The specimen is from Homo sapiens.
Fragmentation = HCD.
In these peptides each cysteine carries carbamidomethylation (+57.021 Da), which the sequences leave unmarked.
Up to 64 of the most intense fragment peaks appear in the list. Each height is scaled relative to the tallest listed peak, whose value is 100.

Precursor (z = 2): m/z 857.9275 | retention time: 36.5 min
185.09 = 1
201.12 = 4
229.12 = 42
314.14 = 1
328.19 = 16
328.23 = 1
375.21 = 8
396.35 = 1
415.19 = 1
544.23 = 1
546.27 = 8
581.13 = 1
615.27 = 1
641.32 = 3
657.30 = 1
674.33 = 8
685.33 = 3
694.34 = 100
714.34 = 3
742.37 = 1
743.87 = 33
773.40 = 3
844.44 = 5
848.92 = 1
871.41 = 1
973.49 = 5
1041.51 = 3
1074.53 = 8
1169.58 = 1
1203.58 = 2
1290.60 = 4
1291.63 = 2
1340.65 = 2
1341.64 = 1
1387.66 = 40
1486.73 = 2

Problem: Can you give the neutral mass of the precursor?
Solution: 1713.840 Da, calculated as (m/z − 1.00728) × 2.

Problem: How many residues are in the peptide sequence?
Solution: It contains 16 residues.

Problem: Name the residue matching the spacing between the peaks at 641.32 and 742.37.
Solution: The residue matching the gap of 101.05 is threonine (T), residue mass 101.05.

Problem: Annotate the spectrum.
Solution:
y3	375.21
y5	546.27
y6	674.33
y7	773.40
y8	844.44
y9	973.49
y10	1074.53
y11	1203.58
y12	1290.60
y13	1387.66
y13++	694.34
y14	1486.73
y14++	743.87
b2	229.12
b3	328.19
b6	641.32
b7	742.37
b8	871.41
b10	1041.51
b11	1169.58
b13	1340.65
y6-NH3	657.30
y13-H2O++	685.33
a2	201.12
parent-H2O++	848.92
internal PS	185.09
internal PSE	314.14
internal PSET	415.19
internal PSETE	544.23
internal PSETEA	615.27

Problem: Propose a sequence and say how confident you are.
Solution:
1. VEVPSETEAVQGNPMK - 0.99

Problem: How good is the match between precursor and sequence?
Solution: The expected m/z is 857.9195, making the error +9.4 ppm.

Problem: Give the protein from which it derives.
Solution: Sodium channel regulatory subunit beta-3 (SCN3B, Q9NY72), residues 27 to 42.

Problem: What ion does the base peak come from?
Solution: m/z 694.34 is labelled y13++, which refers to the last 13 residues (PSETEAVQGNPMK), charge 2+.

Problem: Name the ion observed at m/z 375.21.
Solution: That peak, m/z 375.21, is y3: the last 3 residues (PMK), charge 1+.